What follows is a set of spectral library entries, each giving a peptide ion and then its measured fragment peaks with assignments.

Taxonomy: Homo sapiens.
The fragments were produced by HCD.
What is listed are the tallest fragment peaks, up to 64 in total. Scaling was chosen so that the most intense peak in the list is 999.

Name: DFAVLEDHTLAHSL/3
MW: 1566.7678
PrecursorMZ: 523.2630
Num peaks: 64
110.071 226 imm H
120.081 295 imm F
129.102 50
130.065 61
136.075 52
143.118 116 internal AV-CO
147.113 20
159.091 56
171.112 86 internal AV
173.128 32
175.086 124
175.119 22
185.165 45
206.099 22
212.139 23
215.138 21 internal TL
217.096 62
219.132 39 y2
227.174 28
233.164 30
235.107 999 a2
245.185 357
251.121 473
261.159 71
263.102 304 b2
276.134 23
279.115 667
297.126 21
303.898 52
334.139 115 b3
338.180 20 y3-H2O
356.193 50 y3
364.156 22
389.714 21 y7++
392.199 139
427.230 26 y4
445.231 26
488.323 22
493.738 26
502.744 66 y9-H2O++
511.746 50 y9++
517.945 20
530.286 28
530.779 25
544.275 29
552.773 20
559.289 28 y10-H2O++
559.785 29 y10-H2O++ 13C
568.290 150 y10++
596.270 21
601.400 55
617.822 60 y11++
618.326 87 y11++ 13C
623.354 22 y6-H2O
641.361 29 y6
644.337 73 y12-H2O++
653.340 125 y12++
780.393 22
893.439 49 y8
932.480 21
950.491 32
1004.470 20 y9-H2O
1022.488 57 y9
1136.582 22
ID confidence: confident

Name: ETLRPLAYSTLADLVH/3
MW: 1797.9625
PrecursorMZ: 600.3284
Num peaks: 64
132.102 34
136.075 958 imm Y
143.118 35
156.076 999 y1
156.089 37
157.134 33
175.119 52
183.149 150 internal PL-CO
187.144 186 internal TL-CO
189.086 43 internal ST
201.123 39 internal DL-CO
203.101 35 a2
203.139 47
207.112 46
211.143 42 internal PL
215.138 44 internal TL
229.118 36 internal DL
238.155 36
255.145 323 y2
260.106 40
300.154 193 internal LAD
316.129 38
332.712 40
368.228 118 y3
375.713 37 y7-H2O++
382.226 36 b7-H2O++
413.239 40 internal LADL
452.214 48
458.764 59
472.766 43 b8++
473.262 51
482.269 288 b4-H2O
483.259 264 y4
500.281 108 b4
507.278 43 b9-H2O++
543.324 113
549.288 40
551.322 51
554.292 702 y5
565.300 55
583.308 36
667.375 289 y6
692.406 203 b6-H2O
710.414 52 b6
723.365 47
734.378 40
746.403 37
747.406 55
753.472 177
763.445 542 b7-H2O
768.422 140 y7
781.454 740 b7
819.433 129
855.451 143 y8
916.516 152 a8
926.503 154 b8-H2O
933.510 43
944.524 211 b8
995.534 51
1004.573 42
1013.536 197 b9-H2O
1031.556 59 b9
1114.589 178 b10-H2O
1132.601 137 b10
ID confidence: confident

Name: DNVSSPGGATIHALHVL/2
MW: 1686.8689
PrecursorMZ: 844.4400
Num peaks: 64
110.072 98 imm H
120.081 28
136.076 25
185.055 128
195.040 32
202.081 66 a2
209.139 31 internal HV-CO
212.066 181 b2-H2O
213.051 100 b2-NH3
230.077 999 b2
231.170 25 y2
237.134 66 internal HV
251.151 69 internal IH
263.140 23
266.114 62
271.102 52
272.086 31
283.139 51 internal PGGA
284.124 66
301.150 83 a3
311.135 32 b3-H2O
322.188 55 internal IHA
329.145 288 b3
366.177 24
368.229 102 y3
369.103 58
370.172 52
371.152 22
381.139 84
386.129 24
398.167 111 b4-H2O
399.150 52 b4-NH3
416.178 29 b4
422.165 23
440.177 54
450.162 23
459.246 26 internal HALH
464.260 50
478.258 147
485.198 76 b5-H2O
527.792 88
552.348 32 y5
558.315 87
593.338 179 y12++
634.331 70
636.859 59 y13++
689.408 171 y6
705.364 95
729.361 22 b15++
772.443 30
818.446 148
903.544 25 y8
905.475 46
955.510 140
957.505 24
1026.583 27
1054.576 186
1088.621 67 y11
1129.580 31
1167.657 26 y12-H2O
1185.670 363 y12
1272.696 65 y13
1359.746 101 y14
1360.732 57
ID confidence: confident

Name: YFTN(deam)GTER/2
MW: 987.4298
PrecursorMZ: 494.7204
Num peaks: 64
110.071 34
116.070 12
119.049 49
120.080 420 imm F
129.102 121
130.086 63
136.075 999 imm Y
141.065 17
143.081 109
145.060 13
147.112 75
157.108 12 y1-H2O
158.091 16 y1-NH3
173.127 12
175.118 259 y1
191.084 53
217.080 13 internal TN(deam)
218.149 37
219.079 50
226.117 32
238.122 59
240.132 12
249.122 15 internal FT
256.092 13
260.195 15
269.124 14
272.170 67
283.143 888 a2
287.132 12 y2-NH3
292.184 12
304.160 17 y2
311.138 87 b2
317.218 12
330.651 16 y6-H2O++
337.187 14
404.184 60 y7-H2O++
405.207 14 y3
426.178 38
436.252 13
444.218 48 y4-H2O
445.199 12 y4-NH3
462.228 714 y4
472.254 26
477.204 31
565.354 12
571.345 12
577.253 186 y5
582.355 65
583.283 20
583.360 85
634.275 50
644.265 31
660.290 39 y6-H2O
661.285 56
670.283 15
678.302 856 y6
688.286 102
697.399 12
701.358 18
729.350 65
768.439 31
807.357 67 y7-H2O
825.368 90 y7
842.428 12
ID confidence: confident